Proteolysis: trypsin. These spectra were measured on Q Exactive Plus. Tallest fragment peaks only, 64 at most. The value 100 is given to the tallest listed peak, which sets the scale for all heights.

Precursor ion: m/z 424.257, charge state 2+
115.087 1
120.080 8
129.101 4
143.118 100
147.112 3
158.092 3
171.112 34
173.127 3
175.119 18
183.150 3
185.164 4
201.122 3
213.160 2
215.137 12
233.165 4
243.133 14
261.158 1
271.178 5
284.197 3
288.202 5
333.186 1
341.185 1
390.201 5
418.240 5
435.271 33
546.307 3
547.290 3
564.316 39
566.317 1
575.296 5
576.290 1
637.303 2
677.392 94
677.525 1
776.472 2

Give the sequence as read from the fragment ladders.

Given a precursor m/z of 424.257 and a charge of 2+, the neutral mass equals 846.499 Da.

y series, read from the C-terminus, starting from water plus a proton (19.018):
y1 175.119: +156.101 = R
y2 288.202: +113.083 = L/I
y3 435.271: +147.069 = F
y4 564.316: +129.045 = E
y5 677.392: +113.076 = L/I
y6 776.472: +99.080 = V
Final y -> MH+: 71.03 = A

Start at 1.007 (a proton) and follow the b series from the N-terminus:
b2 171.112: +170.105 = maybe A + V, or G + L/I; order not shown
b3 284.197: +113.085 = L/I

The assignment is AVLEFIR, and calculation gives its mass as 846.496 Da. These steps cannot tell L from I.

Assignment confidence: firm, 98%
Fragment matches:
- 120.080: immonium F
- 143.118: a2
- 158.092: y1-NH3
- 171.112: b2
- 175.119: y1
- 185.164: int VL-CO
- 213.160: int VL
- 215.137: int LE-CO
- 233.165: int FI-CO
- 243.133: int LE
- 261.158: int FI
- 271.178: y2-NH3
- 284.197: b3
- 288.202: y2
- 390.201: int LEF
- 418.240: y3-NH3
- 435.271: y3
- 546.307: y4-H2O
- 547.290: y4-NH3
- 564.316: y4
- 677.392: y5
- 776.472: y6